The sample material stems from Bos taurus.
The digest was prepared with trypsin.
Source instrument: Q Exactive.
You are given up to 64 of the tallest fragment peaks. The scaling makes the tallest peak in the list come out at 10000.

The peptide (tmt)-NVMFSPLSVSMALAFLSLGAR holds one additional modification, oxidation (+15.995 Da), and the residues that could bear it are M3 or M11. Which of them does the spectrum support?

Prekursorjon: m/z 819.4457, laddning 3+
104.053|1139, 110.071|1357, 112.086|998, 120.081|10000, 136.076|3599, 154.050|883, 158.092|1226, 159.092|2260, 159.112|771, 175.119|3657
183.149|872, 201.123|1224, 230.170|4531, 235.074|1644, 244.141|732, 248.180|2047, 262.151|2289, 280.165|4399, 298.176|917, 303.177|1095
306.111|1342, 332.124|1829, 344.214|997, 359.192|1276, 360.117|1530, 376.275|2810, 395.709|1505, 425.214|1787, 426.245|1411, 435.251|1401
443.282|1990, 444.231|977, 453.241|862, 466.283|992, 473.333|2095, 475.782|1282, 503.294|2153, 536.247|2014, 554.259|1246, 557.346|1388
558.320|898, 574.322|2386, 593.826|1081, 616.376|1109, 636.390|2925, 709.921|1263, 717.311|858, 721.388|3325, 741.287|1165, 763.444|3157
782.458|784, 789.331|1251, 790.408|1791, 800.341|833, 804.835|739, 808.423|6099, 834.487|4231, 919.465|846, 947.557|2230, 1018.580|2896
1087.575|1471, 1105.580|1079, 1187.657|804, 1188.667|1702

The ions b3 at 574.322, b4 at 721.388 and b5 at 808.423 fit M11 and not M3. So it is M11: (tmt)-NVMFSPLSVSM(ox)ALAFLSLGAR.

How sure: secure, 99%
Annotation:
104.05 immonium M
112.09 immonium R-NH3
120.08 immonium F
158.09 y1-NH3
175.12 y1
201.12 int(LS)
230.17 tag ion
235.07 int(SM(ox))
280.17 int(SPL-H2O)
298.18 int(SPL)
303.18 y3
306.11 int(SM(ox)A)
344.21 b1
443.28 b2
503.29 y5
574.32 b3
616.38 y6
721.39 b4
763.44 y7
790.41 b5-H2O
808.42 b5
834.49 y8
947.56 y9
1087.58 b8-H2O
1105.58 b8
1188.67 y12-CH4SO